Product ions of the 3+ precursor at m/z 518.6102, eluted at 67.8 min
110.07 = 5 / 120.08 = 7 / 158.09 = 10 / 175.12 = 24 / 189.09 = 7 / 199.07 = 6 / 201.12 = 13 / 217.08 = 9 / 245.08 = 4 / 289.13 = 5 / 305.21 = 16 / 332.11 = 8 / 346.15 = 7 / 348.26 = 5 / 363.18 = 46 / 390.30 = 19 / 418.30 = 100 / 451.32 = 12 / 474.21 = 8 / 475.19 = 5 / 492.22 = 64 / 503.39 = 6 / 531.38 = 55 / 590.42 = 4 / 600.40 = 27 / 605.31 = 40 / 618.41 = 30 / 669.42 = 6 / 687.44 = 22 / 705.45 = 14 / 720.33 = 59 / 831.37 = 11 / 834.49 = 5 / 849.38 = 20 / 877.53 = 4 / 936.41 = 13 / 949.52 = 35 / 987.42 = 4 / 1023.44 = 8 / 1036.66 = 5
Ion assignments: y(1) at 175.12, y(3) at 363.18, y(4) at 492.22, y(5) at 605.31, y(6) at 720.33, y(7) at 849.38, y(8) at 936.41, y(9) at 1023.44, b(1) at 418.30, b(2) at 531.38, b(3) at 618.41, b(4) at 705.45, b(5) at 834.49, b(6) at 949.52, y(1)-NH3 at 158.09, y(2)-NH3 at 289.13, y(3)-NH3 at 346.15, y(4)-H2O at 474.21, y(4)-NH3 at 475.19, y(7)-H2O at 831.37, b(3)-H2O at 600.40, b(4)-H2O at 687.44, a(1) at 390.30, a(2) at 503.39, a(3) at 590.42, int(SE-CO) at 189.09, int(SE-H2O) at 199.07, int(LS) at 201.12, int(SE) at 217.08, int(ED) at 245.08, int(SED) at 332.11, intact tag at 305.21
Leading candidate: [TMTpro]-LLSSEDIEGMR (0.99)
Modified residues: a TMTpro tag on the N-terminus; Chemical formula: C59[13C]7H113N15[15N]2O23S; Mass error: -0.2 ppm; Backbone bonds with an ion: 9 of 10; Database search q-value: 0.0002; Order taken from the database: G9-M10

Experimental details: Organism of origin: Rattus norvegicus. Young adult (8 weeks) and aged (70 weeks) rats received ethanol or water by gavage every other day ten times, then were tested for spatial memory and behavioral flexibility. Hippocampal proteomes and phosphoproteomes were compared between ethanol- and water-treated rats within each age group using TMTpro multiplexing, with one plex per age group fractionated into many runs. The sample: material: hippocampus; time: aged (70 weeks old at start); tmt mix: ethanol gavage and water gavage rats; fraction: 21. Digested with trypsin. Analysis was carried out on Q Exactive HF.